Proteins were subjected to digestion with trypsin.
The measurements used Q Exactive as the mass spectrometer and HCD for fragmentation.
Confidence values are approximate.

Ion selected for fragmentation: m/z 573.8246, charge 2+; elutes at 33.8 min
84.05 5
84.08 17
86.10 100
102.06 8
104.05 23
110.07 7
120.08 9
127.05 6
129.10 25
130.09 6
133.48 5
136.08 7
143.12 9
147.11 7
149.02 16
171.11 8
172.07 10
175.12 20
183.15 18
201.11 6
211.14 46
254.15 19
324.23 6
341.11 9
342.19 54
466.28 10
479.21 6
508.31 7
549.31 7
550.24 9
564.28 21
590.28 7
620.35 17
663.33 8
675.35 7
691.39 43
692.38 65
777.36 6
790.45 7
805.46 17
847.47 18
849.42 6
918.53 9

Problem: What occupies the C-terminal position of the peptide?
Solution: Lysine, written K.

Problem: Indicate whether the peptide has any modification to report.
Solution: The answer is no.

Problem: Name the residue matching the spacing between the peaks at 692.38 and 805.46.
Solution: Spacing 113.08 -> leucine or isoleucine (L/I), residue mass 113.08.

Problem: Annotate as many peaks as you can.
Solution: 147.11 is y(1) +K; 466.28 is y(3) +YR; 692.38 is y(5) +PE; 805.46 is y(6) +I; 508.31 is y(8)^2+ +PL; 342.19 is b(3) +MPL; 129.10 is y(1)-18; 130.09 is y(1)-17; 675.35 is y(5)-17; 201.11 is a(2); 183.15 is PL-28 internal; 211.14 is PL internal; 324.23 is PLI internal; 84.05 is immonium E-18; 84.08 is immonium K-17; 86.10 is immonium L/I; 102.06 is immonium E; 104.05 is immonium M; 136.08 is immonium Y

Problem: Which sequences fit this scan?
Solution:
1) MPLIPEYRK (0.99)

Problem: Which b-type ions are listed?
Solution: b3.

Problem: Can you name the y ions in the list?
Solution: y1, y3, y5, y6 and y8.

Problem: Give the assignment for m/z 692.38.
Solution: That peak, m/z 692.38, is y(5): the last 5 residues (PEYRK), charge 1+.

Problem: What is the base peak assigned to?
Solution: Ion immonium L/I is the peak at m/z 86.10: the immonium ion of leucine or isoleucine.